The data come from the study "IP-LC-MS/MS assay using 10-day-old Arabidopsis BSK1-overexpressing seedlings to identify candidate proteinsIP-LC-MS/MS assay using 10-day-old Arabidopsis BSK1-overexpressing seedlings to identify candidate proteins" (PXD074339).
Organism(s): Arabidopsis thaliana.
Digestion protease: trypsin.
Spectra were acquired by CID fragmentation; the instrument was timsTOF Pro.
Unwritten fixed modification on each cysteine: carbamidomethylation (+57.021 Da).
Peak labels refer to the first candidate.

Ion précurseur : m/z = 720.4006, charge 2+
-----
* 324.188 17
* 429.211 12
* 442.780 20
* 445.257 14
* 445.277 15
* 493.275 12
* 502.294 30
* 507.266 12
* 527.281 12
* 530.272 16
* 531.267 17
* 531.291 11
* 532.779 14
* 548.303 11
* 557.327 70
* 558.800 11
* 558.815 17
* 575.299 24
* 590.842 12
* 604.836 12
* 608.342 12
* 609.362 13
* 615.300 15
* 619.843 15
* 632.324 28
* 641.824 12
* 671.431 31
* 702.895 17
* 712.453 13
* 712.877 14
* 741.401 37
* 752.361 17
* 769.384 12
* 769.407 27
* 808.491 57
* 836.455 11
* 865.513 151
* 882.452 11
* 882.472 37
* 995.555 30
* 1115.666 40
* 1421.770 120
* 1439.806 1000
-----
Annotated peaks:
- 445.257: y4
- 671.431: y6 +IL
- 808.491: y7 +H
- 865.513: y8 +G
- 558.800: y10 2+ +NH
- 608.342: y11 2+ +V
- 575.299: b5
- 632.324: b6 +G
- 769.384: b7 +H
- 882.452: b8 +I
- 995.555: b9 +L
- 604.836: b11 2+ +VN
- 493.275: y9-NH3 2+
- 615.300: b6-NH3
- 752.361: b7-NH3
- 1439.806: precursor
Proposed peptides: {"[-17.0265]-QLVNHGHILVNGR": 0.99}
Mods: cyclisation to pyroglutamate on the N-terminus
Chemical formula: C63H102N22O17
Calculated mass: 1438.7793 Da
Error: +5.1 ppm
Backbone bonds with an ion: 8 of 12
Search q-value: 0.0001
Protein's organism: Arabidopsis thaliana
Observed mass: 1438.787 Da
Stretches of unproven order: Q1-L2, N4-H5, V10-N11, G12-R13